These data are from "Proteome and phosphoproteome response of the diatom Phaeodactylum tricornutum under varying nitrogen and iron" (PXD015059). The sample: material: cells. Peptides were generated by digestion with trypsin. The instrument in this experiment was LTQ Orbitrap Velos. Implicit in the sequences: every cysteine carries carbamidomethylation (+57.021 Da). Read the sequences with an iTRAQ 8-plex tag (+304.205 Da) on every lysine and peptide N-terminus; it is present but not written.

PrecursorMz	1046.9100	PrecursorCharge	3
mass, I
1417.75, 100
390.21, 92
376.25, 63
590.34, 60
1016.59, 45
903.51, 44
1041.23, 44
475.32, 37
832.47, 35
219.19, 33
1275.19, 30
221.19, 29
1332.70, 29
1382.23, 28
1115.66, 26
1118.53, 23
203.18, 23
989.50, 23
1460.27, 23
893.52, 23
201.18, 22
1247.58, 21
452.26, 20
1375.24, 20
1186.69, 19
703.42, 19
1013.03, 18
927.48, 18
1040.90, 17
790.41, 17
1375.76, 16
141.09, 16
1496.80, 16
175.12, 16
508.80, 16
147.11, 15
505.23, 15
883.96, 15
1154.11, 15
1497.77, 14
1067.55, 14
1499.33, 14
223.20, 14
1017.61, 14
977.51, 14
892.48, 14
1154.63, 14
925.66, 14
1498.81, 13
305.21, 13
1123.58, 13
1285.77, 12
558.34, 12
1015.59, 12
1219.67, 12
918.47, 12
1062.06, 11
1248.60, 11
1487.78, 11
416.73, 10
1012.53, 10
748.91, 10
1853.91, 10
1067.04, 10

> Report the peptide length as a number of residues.
Residues: 25.

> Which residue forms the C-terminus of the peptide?
The residue is arginine (R).

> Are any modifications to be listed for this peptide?
Nope.

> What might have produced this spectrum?
AVDLEAIVAVSSKEEAQTAIDSGAR (near certain)

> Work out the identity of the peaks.
y1 175.12
b1 376.25
y4 390.21
b2 475.32
y5 505.23
b3 590.34
b4 703.42
y8 790.41
b5 832.47
y14++ 883.96
b6 903.51
y9 918.47
y15++ 927.48
y10 989.50
y17++ 1012.53
y17++ isotope 1013.03
b7 1016.59
precursor-H2O+++ 1040.90
precursor-NH3+++ 1041.23
y18++ 1062.06
b8 1115.66
y11 1118.53
y20++ 1154.11
b9 1186.69
y12 1247.58
y22++ 1275.19
b10 1285.77
y23++ 1332.70
b21++ 1375.24
y24++ 1382.23

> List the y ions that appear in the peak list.
y1, y4, y5, y8, y9, y10, y11, y12, y14, y15, y17, y18, y20, y22, y23 and y24.

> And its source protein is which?
indole-3-glycerol-phosphate synthase (PHATRDRAFT_45371, B7FXG0), residues 242 to 266.

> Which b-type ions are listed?
b1, b2, b3, b4, b5, b6, b7, b8, b9, b10 and b21.